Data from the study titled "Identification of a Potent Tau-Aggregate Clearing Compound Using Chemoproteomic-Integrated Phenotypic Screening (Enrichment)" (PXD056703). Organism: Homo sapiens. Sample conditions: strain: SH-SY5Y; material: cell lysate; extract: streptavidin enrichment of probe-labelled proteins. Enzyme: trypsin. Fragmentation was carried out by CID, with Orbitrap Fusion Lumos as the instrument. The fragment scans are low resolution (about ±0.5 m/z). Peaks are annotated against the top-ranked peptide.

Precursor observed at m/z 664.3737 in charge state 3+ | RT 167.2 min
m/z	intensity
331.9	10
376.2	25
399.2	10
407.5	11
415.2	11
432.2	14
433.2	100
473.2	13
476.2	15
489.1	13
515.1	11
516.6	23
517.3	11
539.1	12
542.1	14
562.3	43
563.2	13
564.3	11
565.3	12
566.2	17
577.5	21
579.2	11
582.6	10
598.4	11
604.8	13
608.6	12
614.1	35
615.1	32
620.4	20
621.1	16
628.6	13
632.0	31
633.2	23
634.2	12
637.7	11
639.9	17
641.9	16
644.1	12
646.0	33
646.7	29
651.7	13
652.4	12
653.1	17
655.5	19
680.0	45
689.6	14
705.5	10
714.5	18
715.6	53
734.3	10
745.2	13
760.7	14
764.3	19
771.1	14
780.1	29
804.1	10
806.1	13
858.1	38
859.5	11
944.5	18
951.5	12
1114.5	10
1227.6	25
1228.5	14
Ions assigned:
376.2,y1
433.2,y2
562.3,y3
764.3,y5
858.1,y15 2+
944.5,b9
1114.5,b11
1227.6,b12
614.1,b12 2+
680.0,b13 2+
715.6,b14 2+
780.1,b15 2+
415.2,y2-H2O
859.5,y6-H2O
563.2,y3 isotope
1228.5,b12 isotope
Best hit: LYPAAVDTIVAIMAEGK(tmt)
Reliability: almost certain
Molecular formula: C88[13C]4H152N19[15N]O26S
Error: -1.0 ppm
Backbone bonds with an ion: 8 of 16
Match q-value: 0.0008
Protein match: Malignant T-cell-amplified sequence 1 (MCTS1, Q9ULC4)
Species: Homo sapiens